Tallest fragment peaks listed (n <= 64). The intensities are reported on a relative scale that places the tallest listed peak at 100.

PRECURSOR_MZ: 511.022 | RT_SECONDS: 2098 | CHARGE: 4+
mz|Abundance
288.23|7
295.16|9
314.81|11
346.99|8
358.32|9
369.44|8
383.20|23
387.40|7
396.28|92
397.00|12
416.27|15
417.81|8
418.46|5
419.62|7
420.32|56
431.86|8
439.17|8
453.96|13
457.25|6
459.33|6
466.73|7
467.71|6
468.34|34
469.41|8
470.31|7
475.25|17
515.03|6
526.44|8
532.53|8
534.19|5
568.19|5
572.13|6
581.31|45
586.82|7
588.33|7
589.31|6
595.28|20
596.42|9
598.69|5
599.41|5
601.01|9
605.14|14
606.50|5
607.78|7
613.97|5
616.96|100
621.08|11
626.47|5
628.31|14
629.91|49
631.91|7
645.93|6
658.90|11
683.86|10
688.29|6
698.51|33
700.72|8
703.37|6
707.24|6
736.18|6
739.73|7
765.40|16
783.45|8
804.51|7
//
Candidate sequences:
1. EQHKLFPPSADYPDLRK, 99%
Modifications: none | Chemical formula: C93H141N25O27 | Matched intensity: 50% | Bonds covered: 6 of 16 | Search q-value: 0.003 | From protein: Creatine kinase S-type, mitochondrial (Ckmt2, Q6P8J7) | Organism: Mus musculus | Precursor neutral mass: 2040.059 Da
Peak labels: {"416.27": "y3", "628.31": "y5", "314.81": "y5++", "396.28": "y6++", "453.96": "y7++", "581.31": "y10++", "629.91": "y11++", "420.32": "y11+++", "783.45": "b6", "765.40": "b6-H2O", "616.96": "b11-H2O++", "698.51": "b12-H2O++"}

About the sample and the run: The sample was obtained from Mus musculus. Protein cleavage by trypsin. Measured on LTQ Orbitrap Discovery (CID). Fragment masses are of low resolution, good to about 0.5 m/z.